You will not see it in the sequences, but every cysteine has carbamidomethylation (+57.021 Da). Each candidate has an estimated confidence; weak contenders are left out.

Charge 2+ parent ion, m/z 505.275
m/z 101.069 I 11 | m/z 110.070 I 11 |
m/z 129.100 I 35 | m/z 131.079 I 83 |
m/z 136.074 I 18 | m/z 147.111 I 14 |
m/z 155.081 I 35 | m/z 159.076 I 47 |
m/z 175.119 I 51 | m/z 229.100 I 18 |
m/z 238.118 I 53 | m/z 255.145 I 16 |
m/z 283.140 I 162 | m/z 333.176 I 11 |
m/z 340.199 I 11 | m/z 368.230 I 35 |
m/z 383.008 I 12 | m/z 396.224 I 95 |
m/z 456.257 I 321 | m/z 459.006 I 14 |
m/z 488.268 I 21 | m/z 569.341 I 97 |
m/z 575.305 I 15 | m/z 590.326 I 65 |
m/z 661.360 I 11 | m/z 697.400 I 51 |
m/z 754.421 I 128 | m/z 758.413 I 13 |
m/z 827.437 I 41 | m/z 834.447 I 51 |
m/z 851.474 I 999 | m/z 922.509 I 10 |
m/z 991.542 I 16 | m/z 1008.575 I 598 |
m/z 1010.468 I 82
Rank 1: SAPGQLPSPR
How sure: firm
Chemical formula: C43H72N14O14
Theoretical neutral mass: 1008.5352 Da
Explained intensity: 68%
Backbone bonds with an ion: 7 of 9
Source protein: Voltage-gated inwardly rectifying potassium channel KCNH2 (KCNH2, Q12809)
Residues: 243-252
Species: Homo sapiens
Precursor neutral mass: 1008.535 Da
What each peak is:
m/z 175.12: y1
m/z 456.26: y4
m/z 569.34: y5
m/z 697.40: y6
m/z 754.42: y7
m/z 851.47: y8
m/z 922.51: y9
m/z 159.08: b2
m/z 255.15: y2-NH3
m/z 340.20: y6-H2O^2+
m/z 834.45: y8-NH3
m/z 238.12: b3-H2O
m/z 131.08: a2
m/z 155.08: int. PG
m/z 283.14: int. PGQ
m/z 396.22: int. PGQL
m/z 101.07: imm Q

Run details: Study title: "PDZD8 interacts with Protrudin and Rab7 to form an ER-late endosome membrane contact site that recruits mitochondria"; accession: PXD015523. The sample derives from Homo sapiens. Experimental condition: strain: HCT116; material: cells; treatment: DSP crosslinking; extract: immunoprecipitation, on-bead tryptic digest. The digestion used trypsin. Spectrometer: Q Exactive Plus. Fragment m/z values are singly charged equivalents where a charge could be assigned, and as recorded otherwise.